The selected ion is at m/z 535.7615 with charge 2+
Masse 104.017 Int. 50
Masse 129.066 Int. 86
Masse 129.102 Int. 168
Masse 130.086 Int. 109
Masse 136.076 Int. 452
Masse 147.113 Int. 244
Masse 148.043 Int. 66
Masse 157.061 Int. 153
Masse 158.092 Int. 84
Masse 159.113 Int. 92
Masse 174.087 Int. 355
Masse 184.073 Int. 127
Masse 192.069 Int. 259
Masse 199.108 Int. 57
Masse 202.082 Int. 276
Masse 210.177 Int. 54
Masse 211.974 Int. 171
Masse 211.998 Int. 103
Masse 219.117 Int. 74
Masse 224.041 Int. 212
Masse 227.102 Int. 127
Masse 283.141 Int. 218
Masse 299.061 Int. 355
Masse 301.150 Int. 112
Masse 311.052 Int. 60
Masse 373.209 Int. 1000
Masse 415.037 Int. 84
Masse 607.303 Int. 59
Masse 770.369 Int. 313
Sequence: NSVYAYPEK [secure, 99%]
Precursor error: +0.4 ppm
Cleavages seen: 5 of 8
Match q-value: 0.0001
Source protein: Uncharacterized ATPase YjoB (yjoB, O34703)
Taxon: Bacillus subtilis
Order taken from the database: N1-S2, A5-Y6, P7-E8
Fragment assignments:
| m/z | ion |
|---|---|
| 129.102 | y1-H2O |
| 130.086 | y1-NH3 |
| 136.076 | imm. Y |
| 147.113 | y1 |
| 174.087 | a2 |
| 184.073 | b2-H2O |
| 199.108 | internal PE-CO |
| 202.082 | b2 |
| 227.102 | internal PE |
| 283.141 | b3-H2O |
| 301.150 | b3 |
| 373.209 | y3 |
| 607.303 | y5 |
| 770.369 | y6 |

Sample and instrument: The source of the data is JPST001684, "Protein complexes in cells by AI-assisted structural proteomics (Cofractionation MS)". The sample is from Bacillus subtilis subsp. subtilis str. 168. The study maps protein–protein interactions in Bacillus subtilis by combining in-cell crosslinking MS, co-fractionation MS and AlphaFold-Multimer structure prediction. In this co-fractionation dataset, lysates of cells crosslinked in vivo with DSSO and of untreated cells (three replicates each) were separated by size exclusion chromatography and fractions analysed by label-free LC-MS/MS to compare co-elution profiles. Recorded for this sample: strain: 168. The digestion used trypsin. The instrument in this experiment was Q Exactive.